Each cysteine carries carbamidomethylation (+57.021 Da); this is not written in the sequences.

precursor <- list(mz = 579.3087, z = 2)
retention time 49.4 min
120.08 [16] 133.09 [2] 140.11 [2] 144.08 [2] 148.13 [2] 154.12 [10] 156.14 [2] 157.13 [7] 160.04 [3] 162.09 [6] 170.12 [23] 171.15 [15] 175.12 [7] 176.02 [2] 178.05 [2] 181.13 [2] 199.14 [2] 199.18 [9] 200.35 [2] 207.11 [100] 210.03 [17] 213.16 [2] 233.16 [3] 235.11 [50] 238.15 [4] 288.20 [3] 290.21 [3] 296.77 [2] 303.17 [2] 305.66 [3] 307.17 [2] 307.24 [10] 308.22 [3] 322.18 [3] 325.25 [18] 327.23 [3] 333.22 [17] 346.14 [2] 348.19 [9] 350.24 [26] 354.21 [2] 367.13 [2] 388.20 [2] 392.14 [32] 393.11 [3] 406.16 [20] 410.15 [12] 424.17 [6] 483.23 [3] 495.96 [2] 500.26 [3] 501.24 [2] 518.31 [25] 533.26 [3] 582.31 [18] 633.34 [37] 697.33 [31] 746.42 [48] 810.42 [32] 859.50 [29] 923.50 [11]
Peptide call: SFILDFM[+15.9949]LR
Confidence in the match: 0.65
Other candidates: SFLLDFM[+15.9949]LR 0.25
The sequence fits with Ile and with Leu.
Neutral mass: 1156.603 Da
Peaks accounted for (best match):
imm. F 120.08
y1 175.12
a2 207.11
b2 235.11
y2 288.20
b3 348.19
y4-CH4SO 518.31
y4 582.31
y5-CH4SO 633.34
y5 697.33
y6-CH4SO 746.42
y6 810.42
y7-CH4SO 859.50
y7 923.50

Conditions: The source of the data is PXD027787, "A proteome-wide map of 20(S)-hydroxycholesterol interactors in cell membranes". Origin (species): Mus musculus. Conditions of this sample: strain: NIH3T3; material: cell lysate; extract: biotinylated 20(S)-hydroxycholesterol probe pulldown. Protease for the digest: trypsin. Fragmentation method: HCD.